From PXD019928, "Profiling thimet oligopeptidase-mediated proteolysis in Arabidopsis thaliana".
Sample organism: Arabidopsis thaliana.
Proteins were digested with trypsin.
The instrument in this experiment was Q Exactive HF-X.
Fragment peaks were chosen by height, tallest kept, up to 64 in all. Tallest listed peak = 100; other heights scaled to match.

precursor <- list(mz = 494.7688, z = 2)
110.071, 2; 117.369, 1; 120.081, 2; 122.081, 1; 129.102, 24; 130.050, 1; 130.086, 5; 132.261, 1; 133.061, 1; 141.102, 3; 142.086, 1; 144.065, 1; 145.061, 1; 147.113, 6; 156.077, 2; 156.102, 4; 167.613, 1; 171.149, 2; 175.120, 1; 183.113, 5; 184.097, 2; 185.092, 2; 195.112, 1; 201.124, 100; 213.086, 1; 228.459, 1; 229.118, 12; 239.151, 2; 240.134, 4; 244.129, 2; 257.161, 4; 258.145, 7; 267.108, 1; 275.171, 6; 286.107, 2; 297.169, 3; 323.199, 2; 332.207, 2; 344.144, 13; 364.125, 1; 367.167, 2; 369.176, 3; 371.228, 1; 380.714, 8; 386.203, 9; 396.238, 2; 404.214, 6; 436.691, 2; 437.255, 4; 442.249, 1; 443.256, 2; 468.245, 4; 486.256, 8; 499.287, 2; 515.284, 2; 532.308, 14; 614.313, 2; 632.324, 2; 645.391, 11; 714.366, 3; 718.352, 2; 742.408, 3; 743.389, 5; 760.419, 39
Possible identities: {"DIDIKEQK": "almost certain"}
Modified residues: none
Chemical formula: C42H73N11O16
Precursor mass error: -0.6 ppm
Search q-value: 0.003
Termini: one end was not made by the enzyme
Identified fragments: 129.102 (y_1-H2O) | 130.086 (y_1-NH3) | 147.113 (y_1) | 201.124 (a_2) | 229.118 (b_2) | 257.161 (y_2-H2O) | 258.145 (y_2-NH3) | 275.171 (y_2) | 323.199 (y_5 2+) | 344.144 (b_3) | 371.228 (int IKE) | 380.714 (y_6 2+) | 386.203 (y_3-H2O) | 404.214 (y_3) | 437.255 (y_7 2+) | 486.256 (prec-NH3 2+) | 499.287 (int IKEQ) | 515.284 (y_4-NH3) | 532.308 (y_4) | 645.391 (y_5) | 714.366 (b_6) | 742.408 (y_6-H2O) | 743.389 (y_6-NH3) | 760.419 (y_6)